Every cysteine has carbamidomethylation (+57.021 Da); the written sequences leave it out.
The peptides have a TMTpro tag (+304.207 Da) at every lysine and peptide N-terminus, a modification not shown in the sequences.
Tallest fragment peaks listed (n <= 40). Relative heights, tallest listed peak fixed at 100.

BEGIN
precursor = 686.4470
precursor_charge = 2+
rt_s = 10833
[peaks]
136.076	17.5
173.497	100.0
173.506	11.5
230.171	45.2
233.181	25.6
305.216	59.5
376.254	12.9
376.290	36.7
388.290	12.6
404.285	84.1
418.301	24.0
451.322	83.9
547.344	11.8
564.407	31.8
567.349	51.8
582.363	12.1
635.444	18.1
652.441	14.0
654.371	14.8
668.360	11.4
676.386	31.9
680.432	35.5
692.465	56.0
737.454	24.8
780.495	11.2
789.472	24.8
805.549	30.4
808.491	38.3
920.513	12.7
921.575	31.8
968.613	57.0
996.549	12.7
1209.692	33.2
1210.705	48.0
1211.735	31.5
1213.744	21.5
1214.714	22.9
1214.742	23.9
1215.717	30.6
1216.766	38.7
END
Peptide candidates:
1. VYLGALK - 99%
Monoisotopic mass: 1370.8783 Da
Mass error: +0.9 ppm
Share of listed intensity explained: 53%
Assigned peaks: 404.29 is b1+ | 451.32 is y1+ | 305.22 is tag ion | 968.61 is y6+ | 692.47 is y4+ | 567.35 is b2+ | 808.49 is b5+ | 376.29 is a1+ | 680.43 is b3+ | 564.41 is y2+ | 921.58 is b6+ | 805.55 is y5+ | 737.45 is b4+ | 635.44 is y3+ | 136.08 is imm(Y) | 652.44 is a3+ | 780.50 is a5+

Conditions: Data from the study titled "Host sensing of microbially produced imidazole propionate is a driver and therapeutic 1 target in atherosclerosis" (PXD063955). Origin (species): Mus musculus. The protein sample was treated with trypsin for digestion. Precursors were fragmented using HCD; instrument: Orbitrap Fusion.